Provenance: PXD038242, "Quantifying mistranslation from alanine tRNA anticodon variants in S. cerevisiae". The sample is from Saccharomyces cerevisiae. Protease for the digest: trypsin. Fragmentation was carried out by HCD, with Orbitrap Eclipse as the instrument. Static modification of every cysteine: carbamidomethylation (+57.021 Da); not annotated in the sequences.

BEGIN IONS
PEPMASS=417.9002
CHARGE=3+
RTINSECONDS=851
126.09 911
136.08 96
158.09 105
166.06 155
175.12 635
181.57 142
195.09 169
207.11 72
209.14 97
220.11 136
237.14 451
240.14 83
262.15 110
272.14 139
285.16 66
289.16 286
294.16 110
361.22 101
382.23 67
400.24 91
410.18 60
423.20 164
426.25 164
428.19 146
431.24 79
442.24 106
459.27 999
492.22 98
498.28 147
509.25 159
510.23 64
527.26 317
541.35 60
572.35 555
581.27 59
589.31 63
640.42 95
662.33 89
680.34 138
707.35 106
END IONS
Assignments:
y1 +R: 175.12
y2 +N: 289.16
y3 +K[+42.0106]: 459.27
y4 +I: 572.35
b2 +VH: 237.14
b3 +G: 294.16
b4 +E: 423.20
b5 +S: 510.23
b6 +K[+42.0106]: 680.34
y1-NH3: 158.09
y2-NH3: 272.14
y3-NH3: 442.24
b5-H2O: 492.22
b6-H2O: 662.33
a2: 209.14
int. HG: 195.09
int. K[+42.0106]N: 285.16
Imm-K(ac)-NH3: 126.09
Peptide: VHGESK[+42.0106]IK[+42.0106]NR
Estimated probability: 90%
Modified residues: acetylation on K6 and acetylation on K8
Mass error: +4.5 ppm
Intensity explained: 67%
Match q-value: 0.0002
Source protein: Ribosome biogenesis protein NOP53 (NOP53, Q12080)
Position in protein: 134-143
Precursor neutral mass: 1250.679 Da
Order not shown by the fragments: V1-H2